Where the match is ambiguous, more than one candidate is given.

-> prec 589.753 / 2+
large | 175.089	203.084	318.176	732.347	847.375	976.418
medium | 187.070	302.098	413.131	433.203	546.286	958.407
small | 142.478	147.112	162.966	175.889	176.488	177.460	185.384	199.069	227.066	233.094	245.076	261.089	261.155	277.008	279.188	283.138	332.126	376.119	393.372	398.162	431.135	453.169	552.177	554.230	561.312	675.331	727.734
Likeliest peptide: AMEDGEIDGNK [99%]
Modifications: none | Calculated mass: 1177.4921 Da | Backbone bonds with an ion: 10 of 10 | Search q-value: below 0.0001 | Source protein: Nucleolin (NCL, P19338) | Residues: 629-639 | Neutral mass: 1177.491 Da | Residues whose order the peaks leave open: none
Marked peaks: 147.112 y1, 175.089 a2, 187.070 internal-GE, 203.084 b2, 227.066 internal-ED-H2O, 233.094 internal-ME-CO, 245.076 internal-ED, 261.089 internal-ME, 261.155 y2, 302.098 internal-EDG, 318.176 y3, 332.126 b3, 376.119 internal-MED, 433.203 y4, 546.286 y5, 554.230 y10 2+, 675.331 y6, 732.347 y7, 847.375 y8, 958.407 y9-H2O, 976.418 y9

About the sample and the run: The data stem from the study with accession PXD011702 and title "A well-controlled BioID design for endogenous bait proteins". The sample comes from Homo sapiens. Sample details: strain: HCT116; material: cells; treatment: doxorubicin and biotin; dose: doxorubicin 1 µM; biotin 50 µM; time: 24 h; medium: McCoy's 5A with dialyzed FBS; extract: streptavidin enrichment of biotinylated proteins. For digestion, trypsin was used. Spectrometer: Q Exactive. Charge deconvolution was applied to those fragments whose charge was readable.